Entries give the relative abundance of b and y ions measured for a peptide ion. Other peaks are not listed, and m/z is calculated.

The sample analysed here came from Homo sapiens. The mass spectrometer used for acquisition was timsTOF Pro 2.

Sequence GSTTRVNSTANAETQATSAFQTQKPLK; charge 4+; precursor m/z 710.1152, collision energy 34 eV
(904.448 100%)[b9] (774.923 88%)[y14++] (714.451 50%)[y6] (1319.732 49%)[y12] (574.327 47%)[y10++] (580.786 41%)[b12++] (1160.565 40%)[b12] (975.485 30%)[b10] (716.369 17%)[b7] (357.250 5%)[y3]

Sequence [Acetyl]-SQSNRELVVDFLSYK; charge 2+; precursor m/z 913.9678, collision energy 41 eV
(871.456 100%)[y7] (772.388 94%)[y6] (397.208 79%)[y3] (956.480 68%)[b8] (657.361 62%)[y5] (970.524 58%)[y8] (1170.575 58%)[b10] (1083.609 53%)[y9] (857.411 51%)[b7] (1055.548 35%)[b9]
(1430.727 8%)[b12] (744.327 7%)[b6]

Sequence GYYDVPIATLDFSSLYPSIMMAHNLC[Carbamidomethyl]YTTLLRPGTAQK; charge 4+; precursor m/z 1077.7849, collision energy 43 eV
(1355.652 100%)[b12] (1252.135 94%)[y22++] (1160.092 93%)[y20++] (808.388 87%)[b7] (598.251 76%)[b5] (499.182 74%)[b4] (980.472 71%)[b9] (1208.583 61%)[b11] (972.510 59%)[y17++]

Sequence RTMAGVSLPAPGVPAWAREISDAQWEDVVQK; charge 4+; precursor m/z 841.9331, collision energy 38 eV
(1064.526 100%)[y18++] (1226.616 87%)[y22++] (1016.000 70%)[y17++] (1231.634 69%)[b24++] (1114.061 51%)[y19++] (569.805 50%)[b12++] (1275.143 50%)[y23++] (517.255 48%)[b5] (703.356 47%)[b7] (1142.572 44%)[y20++]
(1191.098 42%)[y21++] (816.440 39%)[b8] (984.530 39%)[b10] (1031.516 33%)[y8] (1217.580 31%)[y10] (903.457 30%)[y7] (717.378 30%)[y6] (703.385 28%)[b15++] (1237.672 28%)[b13]

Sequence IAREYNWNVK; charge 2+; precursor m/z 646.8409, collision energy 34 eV
(360.224 100%)[y3] (246.181 99%)[y2] (747.378 91%)[b6] (341.230 83%)[b3] (823.410 74%)[y6] (1146.569 70%)[b9] (1179.591 66%)[y9] (933.458 62%)[b7] (660.346 58%)[y5] (633.336 53%)[b5]
(470.272 47%)[b4] (1047.501 41%)[b8] (1108.553 41%)[y8] (952.452 39%)[y7]

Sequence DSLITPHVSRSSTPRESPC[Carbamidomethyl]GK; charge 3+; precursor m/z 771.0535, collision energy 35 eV
(724.849 100%)[y13++] (842.913 89%)[y15++] (461.218 84%)[y4] (1055.047 84%)[y19++] (764.394 75%)[b7] (941.963 73%)[y17++] (998.505 63%)[y18++] (316.150 57%)[b3] (891.439 37%)[y16++] (530.282 30%)[b5]

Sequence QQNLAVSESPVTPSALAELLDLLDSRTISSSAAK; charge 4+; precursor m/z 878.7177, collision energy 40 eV
(1129.616 100%)[y22++] (1037.573 63%)[y20++] (1278.200 59%)[y25++] (945.513 50%)[y18++] (555.289 48%)[b5] (741.389 47%)[b7] (257.124 42%)[b2] (654.357 39%)[b6] (484.251 38%)[b4] (909.994 38%)[y17++]
(957.464 33%)[b9] (1153.585 32%)[b11] (1229.674 31%)[y24++] (1081.089 30%)[y21++] (1321.716 26%)[y26++] (550.283 24%)[y6] (1180.139 20%)[y23++] (1054.516 19%)[b10] (1002.055 18%)[y19++] (1122.575 12%)[y11]
(845.473 12%)[y16++] (1348.743 7%)[y13] (1254.632 5%)[b12]

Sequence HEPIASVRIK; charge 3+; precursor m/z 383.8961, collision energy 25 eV
(602.398 100%)[y5] (673.436 56%)[y6] (477.246 56%)[b4] (301.703 50%)[y5++] (786.520 42%)[y7] (260.197 42%)[y2] (364.162 39%)[b3] (515.366 23%)[y4] (416.298 22%)[y3] (442.290 20%)[y8++]
(267.109 16%)[b2] (548.283 11%)[b5] (393.763 3%)[y7++]

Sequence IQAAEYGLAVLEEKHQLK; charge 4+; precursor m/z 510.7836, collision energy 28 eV
(682.898 100%)[y12++] (733.352 94%)[b7] (654.388 92%)[y11++] (597.846 67%)[y10++] (911.495 64%)[y7] (917.473 61%)[b9] (653.409 53%)[y5] (513.267 52%)[b5] (782.452 44%)[y6] (1194.684 36%)[y10]
(846.436 25%)[b8] (562.327 14%)[y9++] (456.251 7%)[y7++]

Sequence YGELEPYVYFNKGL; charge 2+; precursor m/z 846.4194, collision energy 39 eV
(350.135 100%)[b3] (592.261 63%)[b5] (1100.578 61%)[y9] (840.461 41%)[y7] (1229.620 36%)[y10] (741.393 31%)[y6] (852.377 30%)[b7] (1003.525 28%)[y8] (431.261 24%)[y4] (1114.509 24%)[b9]
(1528.768 23%)[y13] (317.218 17%)[y3] (578.330 17%)[y5] (951.446 16%)[b8] (463.219 16%)[b4] (1261.578 13%)[b10] (1342.704 13%)[y11] (1471.747 8%)[y12]

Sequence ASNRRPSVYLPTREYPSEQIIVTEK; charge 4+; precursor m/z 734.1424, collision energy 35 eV
(895.968 100%)[b15++] (276.155 95%)[y2] (293.164 72%)[b5++] (476.271 71%)[y4] (1143.626 65%)[y10] (1175.120 62%)[y20++] (377.203 59%)[y3] (944.495 50%)[b16++] (589.356 30%)[y5] (868.475 27%)[b8]
(830.498 14%)[y7]

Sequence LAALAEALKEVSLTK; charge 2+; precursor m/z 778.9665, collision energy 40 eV
(256.166 100%)[b3] (676.388 45%)[y6] (547.345 29%)[y5] (1109.656 27%)[b11] (1196.688 26%)[b12] (1188.683 25%)[y11] (1117.646 25%)[y10] (369.250 23%)[b4] (440.287 22%)[b5] (448.277 21%)[y4]
(569.329 21%)[b6] (804.483 21%)[y7] (1010.588 20%)[b10] (988.604 19%)[y9] (640.366 17%)[b7] (917.567 16%)[y8] (1301.767 15%)[y12] (753.451 14%)[b8] (248.160 14%)[y2] (1372.805 13%)[y13]
(1410.820 6%)[b14] (1309.773 6%)[b13]

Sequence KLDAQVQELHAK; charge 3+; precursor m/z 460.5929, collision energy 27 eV
(355.209 100%)[y3] (597.336 79%)[y5] (556.309 77%)[b5] (218.150 77%)[y2] (725.394 76%)[y6] (357.213 68%)[b3] (626.338 68%)[y11++] (655.377 57%)[b6] (468.293 55%)[y4] (412.735 53%)[y7++]
(569.796 50%)[y10++] (392.222 46%)[b7++] (824.462 41%)[y7] (428.250 27%)[b4] (912.479 27%)[b8] (512.283 19%)[y9++]